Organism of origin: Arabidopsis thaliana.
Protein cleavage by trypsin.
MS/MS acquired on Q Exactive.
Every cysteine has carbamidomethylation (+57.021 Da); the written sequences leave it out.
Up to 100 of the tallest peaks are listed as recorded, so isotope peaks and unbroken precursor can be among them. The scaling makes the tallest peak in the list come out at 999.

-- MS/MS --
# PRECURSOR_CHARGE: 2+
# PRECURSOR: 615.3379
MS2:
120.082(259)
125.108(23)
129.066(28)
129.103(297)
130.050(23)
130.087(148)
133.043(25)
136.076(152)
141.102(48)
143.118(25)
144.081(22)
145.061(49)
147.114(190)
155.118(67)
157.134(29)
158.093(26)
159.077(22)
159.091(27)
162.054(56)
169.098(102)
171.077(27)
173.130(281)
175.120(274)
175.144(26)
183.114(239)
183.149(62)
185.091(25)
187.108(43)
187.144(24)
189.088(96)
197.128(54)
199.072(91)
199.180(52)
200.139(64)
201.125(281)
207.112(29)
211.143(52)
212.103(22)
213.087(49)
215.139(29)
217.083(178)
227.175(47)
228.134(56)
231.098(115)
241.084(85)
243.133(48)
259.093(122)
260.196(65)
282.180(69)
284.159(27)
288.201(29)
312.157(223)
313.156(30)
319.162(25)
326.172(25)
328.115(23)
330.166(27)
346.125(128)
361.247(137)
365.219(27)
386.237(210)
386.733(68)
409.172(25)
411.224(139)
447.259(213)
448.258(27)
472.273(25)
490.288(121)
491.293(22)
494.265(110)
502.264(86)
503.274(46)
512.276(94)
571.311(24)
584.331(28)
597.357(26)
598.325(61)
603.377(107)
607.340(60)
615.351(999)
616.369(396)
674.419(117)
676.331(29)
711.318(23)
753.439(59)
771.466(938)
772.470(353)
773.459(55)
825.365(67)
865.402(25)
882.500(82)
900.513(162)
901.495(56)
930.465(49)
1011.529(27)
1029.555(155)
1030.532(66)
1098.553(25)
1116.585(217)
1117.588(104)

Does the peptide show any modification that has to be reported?
None.

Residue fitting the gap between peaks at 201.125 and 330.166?
The gap comes to 129.041. The residue that fits is glutamate (E), residue mass 129.043.

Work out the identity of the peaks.
y1 (147.114), y2 (260.196), y3 (361.247), y4 (490.288), y5 (603.377), y6 (674.419), y7 (771.466), y7^2 (386.237), y8 (900.513), y9 (1029.555), y10 (1116.585), b2 (201.125), b3 (330.166), y1-18 (129.103), y1-17 (130.087), y4-18 (472.273), y8-18 (882.500), b2-18 (183.114), b3-18 (312.157), a2 (173.130), int(PA-28) (141.102), int(PA) (169.098), int(TL-28) (187.144), int(SE-28) (189.088), int(TL-18) (197.128), int(SE-18) (199.072), int(ET-18) (213.087), int(TL) (215.139), int(SE) (217.083), int(ET) (231.098), int(EE-18) (241.084), int(EE) (259.093), int(SEE-18) (328.115), int(SEE) (346.125), int(EPAL) (411.224), int(PALET) (512.276), y4 13C (491.293), y7 13C (772.470), y10 13C (1117.588)

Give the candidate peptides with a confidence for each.
LSEEPALETLK, 0.99

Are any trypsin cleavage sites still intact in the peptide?
None present.

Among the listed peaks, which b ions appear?
b2 and b3.

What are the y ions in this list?
y1, y2, y3, y4, y5, y6, y7, y8, y9 and y10.

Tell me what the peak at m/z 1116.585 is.
The ion y10 gives the peak at m/z 1116.585; it corresponds to the last 10 residues (SEEPALETLK), charge 1+.